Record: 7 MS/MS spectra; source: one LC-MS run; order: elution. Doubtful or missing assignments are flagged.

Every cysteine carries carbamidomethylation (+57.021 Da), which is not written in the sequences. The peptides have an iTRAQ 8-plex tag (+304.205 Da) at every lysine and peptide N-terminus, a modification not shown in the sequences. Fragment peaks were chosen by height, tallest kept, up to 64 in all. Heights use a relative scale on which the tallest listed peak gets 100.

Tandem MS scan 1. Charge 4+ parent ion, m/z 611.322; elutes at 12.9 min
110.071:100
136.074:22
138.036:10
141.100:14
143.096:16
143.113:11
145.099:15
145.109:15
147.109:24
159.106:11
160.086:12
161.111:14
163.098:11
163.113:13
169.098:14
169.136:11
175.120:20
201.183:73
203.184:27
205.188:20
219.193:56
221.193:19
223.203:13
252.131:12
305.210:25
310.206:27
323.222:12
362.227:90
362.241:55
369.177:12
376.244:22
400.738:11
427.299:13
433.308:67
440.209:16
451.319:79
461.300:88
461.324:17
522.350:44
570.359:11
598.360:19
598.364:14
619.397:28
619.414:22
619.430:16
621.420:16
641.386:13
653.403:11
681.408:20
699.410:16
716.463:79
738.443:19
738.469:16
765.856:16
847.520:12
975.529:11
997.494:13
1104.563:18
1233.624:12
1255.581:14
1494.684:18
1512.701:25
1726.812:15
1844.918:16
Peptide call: GVHTFEEESTSPVPPAK, carrying a sodium ion in place of a proton (+21.982 Da) at an undetermined site (very likely, 90%)
Explained peaks:
mz,ion
110.071,imm(H)
141.100,PA-CO internal
169.098,PA internal
310.206,y3(2+)
362.241,b1
433.308,a2
451.319,y1
461.300,b2
522.350,y2
570.359,a3
598.360,b3
619.414,y3
681.408,b4-H2O
699.410,b4
716.463,y4
765.856,b11(2+)
975.529,b6
1104.563,b7
1255.581,b8
1512.701,b11-H2O
1726.812,b13
1844.918,y14

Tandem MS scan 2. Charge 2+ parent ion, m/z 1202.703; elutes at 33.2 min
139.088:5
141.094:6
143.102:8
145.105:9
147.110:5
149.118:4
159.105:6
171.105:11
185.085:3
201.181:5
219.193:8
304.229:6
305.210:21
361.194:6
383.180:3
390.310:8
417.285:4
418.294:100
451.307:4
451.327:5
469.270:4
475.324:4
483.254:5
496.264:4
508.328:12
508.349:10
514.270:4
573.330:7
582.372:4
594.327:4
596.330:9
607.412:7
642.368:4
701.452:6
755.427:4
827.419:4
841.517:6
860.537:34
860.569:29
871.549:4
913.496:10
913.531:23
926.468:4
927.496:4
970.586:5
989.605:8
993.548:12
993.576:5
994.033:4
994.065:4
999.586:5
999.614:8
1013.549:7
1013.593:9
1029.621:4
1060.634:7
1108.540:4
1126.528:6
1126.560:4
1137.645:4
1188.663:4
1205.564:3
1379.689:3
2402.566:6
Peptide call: IPSVGLGTWQAEPGVVGK with an M+1 precursor (near certain, 98%)
Explained peaks:
mz,ion
305.210,whole tag
418.294,b1
508.349,y2
607.412,y3
701.452,b4
860.537,y6
871.549,b6
989.605,y7
993.548,y17(2+)
1029.621,b8
1060.634,y8

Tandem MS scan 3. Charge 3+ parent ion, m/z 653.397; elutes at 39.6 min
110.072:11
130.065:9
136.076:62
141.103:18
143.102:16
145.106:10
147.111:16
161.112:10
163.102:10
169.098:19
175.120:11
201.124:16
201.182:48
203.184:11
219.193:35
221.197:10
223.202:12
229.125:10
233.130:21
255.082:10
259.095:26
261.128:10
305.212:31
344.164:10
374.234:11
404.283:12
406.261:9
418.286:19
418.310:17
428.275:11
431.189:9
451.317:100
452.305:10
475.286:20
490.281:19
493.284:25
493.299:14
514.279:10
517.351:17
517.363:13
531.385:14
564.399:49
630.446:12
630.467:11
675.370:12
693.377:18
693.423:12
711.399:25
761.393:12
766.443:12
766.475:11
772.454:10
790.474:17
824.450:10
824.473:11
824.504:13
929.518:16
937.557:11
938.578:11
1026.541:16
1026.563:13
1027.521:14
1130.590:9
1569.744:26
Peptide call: TFASLIVSN(+0.98)GVIK (very likely, 85%)
Explained peaks:
mz,ion
305.212,whole tag
406.261,b1
451.317,y1
564.399,y2
693.377,b4-H2O
711.399,b4
824.473,b5
937.557,b6

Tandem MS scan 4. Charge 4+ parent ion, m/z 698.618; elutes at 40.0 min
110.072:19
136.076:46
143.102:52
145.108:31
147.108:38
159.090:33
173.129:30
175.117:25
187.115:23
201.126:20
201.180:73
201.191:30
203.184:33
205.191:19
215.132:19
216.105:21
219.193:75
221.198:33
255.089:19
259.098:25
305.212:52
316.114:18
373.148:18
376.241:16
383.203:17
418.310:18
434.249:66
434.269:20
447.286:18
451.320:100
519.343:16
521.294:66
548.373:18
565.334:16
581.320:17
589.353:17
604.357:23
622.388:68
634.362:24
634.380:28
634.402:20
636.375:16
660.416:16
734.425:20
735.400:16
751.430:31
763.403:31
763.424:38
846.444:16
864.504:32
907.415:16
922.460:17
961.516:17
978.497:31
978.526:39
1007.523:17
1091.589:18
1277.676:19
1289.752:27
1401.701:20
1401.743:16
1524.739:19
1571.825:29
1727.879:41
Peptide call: ESLETNLEGLTVDEALEGNK with a sodium ion in place of a proton (+21.982 Da); the site is not settled (toss-up, 45%) / ESLETNLEGLTVDEAIEGNK with a sodium ion in place of a proton (+21.982 Da) (unlocalised) (toss-up, 45%)
Explained peaks, assuming the first:
mz,ion
305.212,whole tag
434.249,b1
451.320,y1
521.294,b2
622.388,y3
634.380,b3
751.430,y4
763.424,b4
846.444,b5-H2O
864.504,y5
978.497,b6
1091.589,b7
1277.676,b9
1401.701,y10
1571.825,y12
1727.879,b13

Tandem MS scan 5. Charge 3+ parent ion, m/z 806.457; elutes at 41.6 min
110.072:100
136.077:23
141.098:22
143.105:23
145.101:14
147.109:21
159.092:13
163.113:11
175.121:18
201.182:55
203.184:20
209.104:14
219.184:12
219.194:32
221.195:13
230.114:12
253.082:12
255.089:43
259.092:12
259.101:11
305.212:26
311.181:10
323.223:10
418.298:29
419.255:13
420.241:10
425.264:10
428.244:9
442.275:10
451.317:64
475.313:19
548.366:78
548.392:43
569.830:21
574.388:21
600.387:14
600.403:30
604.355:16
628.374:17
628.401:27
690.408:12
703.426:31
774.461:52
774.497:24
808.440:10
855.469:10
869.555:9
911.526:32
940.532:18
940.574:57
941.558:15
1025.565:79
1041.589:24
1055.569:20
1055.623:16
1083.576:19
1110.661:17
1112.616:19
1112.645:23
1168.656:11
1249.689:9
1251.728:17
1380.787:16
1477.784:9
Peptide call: no confident match

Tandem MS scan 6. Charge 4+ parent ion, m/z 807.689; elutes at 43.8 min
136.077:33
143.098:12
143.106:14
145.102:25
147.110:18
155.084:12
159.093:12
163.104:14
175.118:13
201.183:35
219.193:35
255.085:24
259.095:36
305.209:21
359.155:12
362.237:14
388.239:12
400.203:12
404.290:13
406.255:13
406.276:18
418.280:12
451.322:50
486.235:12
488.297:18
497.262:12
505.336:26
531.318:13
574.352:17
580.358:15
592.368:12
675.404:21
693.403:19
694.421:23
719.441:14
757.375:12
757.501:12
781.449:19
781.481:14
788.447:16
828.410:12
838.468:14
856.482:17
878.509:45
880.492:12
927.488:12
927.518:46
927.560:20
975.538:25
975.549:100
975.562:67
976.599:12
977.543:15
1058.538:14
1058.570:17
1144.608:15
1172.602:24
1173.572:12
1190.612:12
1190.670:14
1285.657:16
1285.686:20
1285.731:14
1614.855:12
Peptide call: TVSTYAMNLQQLDN(+0.98)GVVIPPSGWK (likely, 65%) / TVSTYAMNLQQLDNGVVIPPSGWK with an M+1 precursor (long shot, 15%)
Explained peaks, assuming the first:
mz,ion
136.077,imm(Y)
159.093,imm(W)
406.255,b1
451.322,y1
505.336,b2
574.352,b3-H2O
592.368,b3
675.404,b4-H2O
693.403,b4
694.421,y3
781.449,y4
838.468,b5-H2O
856.482,b5
878.509,y5
927.518,b6
975.562,y6
1058.538,b7
1144.608,a8
1172.602,b8
1285.686,b9

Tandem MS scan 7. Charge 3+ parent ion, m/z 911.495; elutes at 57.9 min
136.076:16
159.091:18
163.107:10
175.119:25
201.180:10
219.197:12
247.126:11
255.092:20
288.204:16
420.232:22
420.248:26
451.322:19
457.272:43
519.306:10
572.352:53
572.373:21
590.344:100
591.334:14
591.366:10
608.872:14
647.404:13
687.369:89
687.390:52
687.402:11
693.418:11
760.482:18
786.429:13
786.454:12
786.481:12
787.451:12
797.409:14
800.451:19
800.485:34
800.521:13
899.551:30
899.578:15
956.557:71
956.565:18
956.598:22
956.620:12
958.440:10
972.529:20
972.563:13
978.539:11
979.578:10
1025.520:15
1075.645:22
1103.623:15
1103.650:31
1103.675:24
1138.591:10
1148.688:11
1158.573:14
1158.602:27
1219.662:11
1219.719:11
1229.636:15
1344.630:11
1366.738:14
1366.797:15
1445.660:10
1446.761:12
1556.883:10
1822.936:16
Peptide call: DVAPLVGFLATDAGEWVN(+0.98)GQVIR (near certain, 99%)
Explained peaks:
mz,ion
159.091,imm(W)
175.119,y1
288.204,y2
420.232,b1
519.306,b2
572.352,y5
590.344,b3
687.369,y6
687.402,b4
786.454,y7
800.485,b5
899.551,b6
956.565,b7
972.529,y8
1075.645,a8
1103.650,b8
1158.602,y10
1229.636,y11
1344.630,y12
1366.738,precursor(2+)
1556.883,b13-H2O

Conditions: The origin of the sample is Arachis hypogaea. Conditions of this sample: run type: fraction series; material: shell; extract: high-pH reversed-phase peptide fraction; itraq channels: mixed treatment conditions. enzyme=trypsin. The experiment used TripleTOF 5600 as its mass spectrometer.